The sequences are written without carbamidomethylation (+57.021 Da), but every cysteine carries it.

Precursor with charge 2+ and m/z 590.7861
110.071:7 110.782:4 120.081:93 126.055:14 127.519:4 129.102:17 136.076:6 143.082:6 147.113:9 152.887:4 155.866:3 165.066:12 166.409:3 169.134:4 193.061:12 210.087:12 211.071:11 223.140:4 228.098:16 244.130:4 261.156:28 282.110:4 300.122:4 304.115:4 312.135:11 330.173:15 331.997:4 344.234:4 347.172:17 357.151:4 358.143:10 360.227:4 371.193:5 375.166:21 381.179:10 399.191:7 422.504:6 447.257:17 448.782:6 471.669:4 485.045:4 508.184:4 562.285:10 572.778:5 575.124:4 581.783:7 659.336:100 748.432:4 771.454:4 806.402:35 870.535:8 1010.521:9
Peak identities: 147.113 is y1, 261.156 is y2, 360.227 is y3, 447.257 is y4, 562.285 is y5, 659.336 is y6, 330.173 is y6 2+, 806.402 is y7, 228.098 is b2, 375.166 is b3, 129.102 is y1-H2O, 244.130 is y2-NH3, 210.087 is b2-H2O, 211.071 is b2-NH3, 358.143 is b3-NH3, 143.082 is a1, 347.172 is a3, 581.783 is prec-H2O 2+, 282.110 is int PDS-H2O, 300.122 is int PDS, 399.191 is int PDSV, 120.081 is imm(F)
Peptide: [+42.0106]-QGFFPDSVNK [near certain, 99%]
Intensity explained: 72%; Backbone bonds with an ion: 8 of 9; Source protein: Apolipoprotein B-100 (APOB, P04114); Protein positions: 708-717; Observed mass: 1179.558 Da; Residues the ladder does not order: Q1-G2

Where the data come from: The sample was taken from Homo sapiens. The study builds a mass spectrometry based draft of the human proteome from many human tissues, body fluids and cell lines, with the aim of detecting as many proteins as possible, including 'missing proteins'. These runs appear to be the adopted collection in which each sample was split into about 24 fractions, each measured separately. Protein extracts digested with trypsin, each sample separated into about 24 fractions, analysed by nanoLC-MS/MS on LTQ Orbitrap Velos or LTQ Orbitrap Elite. The digest was prepared with trypsin. MS/MS fragmentation: HCD.